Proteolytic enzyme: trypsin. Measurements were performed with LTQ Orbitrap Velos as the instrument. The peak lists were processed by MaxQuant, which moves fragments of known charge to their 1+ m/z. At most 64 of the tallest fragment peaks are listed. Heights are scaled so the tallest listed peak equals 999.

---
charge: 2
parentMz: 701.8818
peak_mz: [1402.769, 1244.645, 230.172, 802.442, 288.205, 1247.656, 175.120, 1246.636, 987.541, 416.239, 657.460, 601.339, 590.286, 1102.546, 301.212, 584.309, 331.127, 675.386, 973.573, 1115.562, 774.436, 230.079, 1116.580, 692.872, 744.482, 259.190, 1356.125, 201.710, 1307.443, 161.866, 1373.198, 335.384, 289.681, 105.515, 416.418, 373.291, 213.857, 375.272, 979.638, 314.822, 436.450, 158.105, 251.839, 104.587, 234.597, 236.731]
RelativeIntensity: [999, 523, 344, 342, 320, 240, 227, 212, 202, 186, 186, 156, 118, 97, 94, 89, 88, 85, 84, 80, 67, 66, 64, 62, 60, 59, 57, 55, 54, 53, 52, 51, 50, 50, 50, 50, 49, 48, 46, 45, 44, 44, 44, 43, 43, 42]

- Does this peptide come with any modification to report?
  Yes, as follows: a TMT 6/10/11-plex tag on the N-terminus and propionamide on C3.

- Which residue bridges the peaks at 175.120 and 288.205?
  Gap of 113.085 observed, consistent with residue mass 113.084 for leucine or isoleucine (L/I).

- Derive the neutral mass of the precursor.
  The expression (m/z − 1.00728) × 2 evaluates to 1401.749 Da.

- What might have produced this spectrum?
  [TMT6plex]-ADC[Propionamide]LVPSEIR
Reliability: 0.99

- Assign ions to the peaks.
  y1 +R: 175.120
y2 +I: 288.205
y5 +PSE: 601.339
y8 +C[Propionamide]LV: 987.541
b1 +[TMT6plex]-A: 301.212
b2 +D: 416.239
b3 +C[Propionamide]: 590.286
b5 +LV: 802.442
b8 +PSE: 1115.562
y5-NH3: 584.309
precursor-H2O++: 692.872
precursor: 1402.769
whole tag: 230.172

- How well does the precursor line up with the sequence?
  Calculation gives m/z 701.8817, hence an error of +0.1 ppm.

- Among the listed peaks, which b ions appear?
  b1, b2, b3, b5 and b8.

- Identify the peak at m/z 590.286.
  Ion: b3. m/z: 590.286. Corresponds to the first 3 residues (ADC), charge 1+.